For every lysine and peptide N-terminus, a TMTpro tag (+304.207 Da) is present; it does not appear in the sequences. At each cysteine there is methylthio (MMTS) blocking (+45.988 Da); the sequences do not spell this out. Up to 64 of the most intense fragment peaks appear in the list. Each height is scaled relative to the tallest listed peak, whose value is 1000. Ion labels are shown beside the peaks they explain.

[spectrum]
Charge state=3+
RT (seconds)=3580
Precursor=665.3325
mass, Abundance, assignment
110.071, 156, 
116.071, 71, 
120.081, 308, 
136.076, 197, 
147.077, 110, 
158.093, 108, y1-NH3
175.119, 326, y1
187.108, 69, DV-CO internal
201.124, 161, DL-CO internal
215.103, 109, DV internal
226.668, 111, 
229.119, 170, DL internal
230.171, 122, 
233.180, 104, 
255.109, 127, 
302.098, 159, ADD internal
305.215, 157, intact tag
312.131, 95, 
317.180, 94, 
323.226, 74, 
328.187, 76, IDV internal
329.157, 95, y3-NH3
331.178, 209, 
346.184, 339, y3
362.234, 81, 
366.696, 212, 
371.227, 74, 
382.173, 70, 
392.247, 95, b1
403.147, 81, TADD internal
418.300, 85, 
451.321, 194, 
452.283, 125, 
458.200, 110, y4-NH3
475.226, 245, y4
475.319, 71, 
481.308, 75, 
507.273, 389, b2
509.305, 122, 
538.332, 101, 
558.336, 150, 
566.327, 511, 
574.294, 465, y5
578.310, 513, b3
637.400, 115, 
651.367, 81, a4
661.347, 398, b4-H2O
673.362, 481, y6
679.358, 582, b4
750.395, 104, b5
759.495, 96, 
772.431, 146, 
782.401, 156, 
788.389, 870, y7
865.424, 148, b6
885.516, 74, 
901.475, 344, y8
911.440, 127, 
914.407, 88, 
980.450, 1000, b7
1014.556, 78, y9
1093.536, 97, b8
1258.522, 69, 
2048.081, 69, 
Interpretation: SDATADDLIDVVEGNR
Posterior probability: 99%
Alternatives: none
Molecular formula: C76[13C]7H137N21[15N]2O33 | Calculated mass: 1992.9925 Da | Matched intensity: 63% | Bond coverage: 14 of 15 | Neutral mass: 1992.976 Da | Residues the ladder does not order: G14-N15

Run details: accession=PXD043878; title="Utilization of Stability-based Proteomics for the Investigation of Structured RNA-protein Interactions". The material is from Homo sapiens. The sample: strain: LNCaP; material: nuclear lysate. Digestion: trypsin. The measurements used Orbitrap Exploris 480 as the mass spectrometer and HCD for fragmentation.